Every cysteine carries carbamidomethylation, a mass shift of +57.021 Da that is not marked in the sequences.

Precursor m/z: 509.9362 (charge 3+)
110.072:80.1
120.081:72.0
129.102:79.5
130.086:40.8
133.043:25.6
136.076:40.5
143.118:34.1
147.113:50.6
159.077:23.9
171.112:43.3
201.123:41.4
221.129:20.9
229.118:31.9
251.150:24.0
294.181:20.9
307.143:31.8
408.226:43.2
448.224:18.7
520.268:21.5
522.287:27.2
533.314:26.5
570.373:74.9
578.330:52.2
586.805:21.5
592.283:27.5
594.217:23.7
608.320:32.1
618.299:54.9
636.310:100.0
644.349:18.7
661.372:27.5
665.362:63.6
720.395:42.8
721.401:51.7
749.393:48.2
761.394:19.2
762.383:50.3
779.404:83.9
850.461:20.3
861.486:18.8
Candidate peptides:
1. YRQSTLNSGLNFK - very high
Modified residues: none | Precursor mass error: +1.7 ppm | Intensity explained: 58% | Protein match: AT-rich interactive domain-containing protein 5B (ARID5B, Q14865) | Residues: 146-158 | Organism: Homo sapiens | Measured neutral mass: 1526.787 Da
Peak identities: imm F 120.081, y1-H2O 129.102, y1-NH3 130.086, imm Y 136.076, int. GL-CO 143.118, y1 147.113, int. GL 171.112, y2 294.181, y3 408.226, y5 578.330, b5-H2O 618.299, b5 636.310, y6 665.362, a6 721.401, b6 749.393, y7-H2O 761.394, y7-NH3 762.383, y7 779.404

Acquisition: The material is from Homo sapiens. Recorded for this sample: strain: U2OS; treatment: untreated; time: 0 h; extract: His10-SUMO-2 conjugate purification (denaturing). Protein digestion was performed with trypsin. Fragmentation was done with HCD.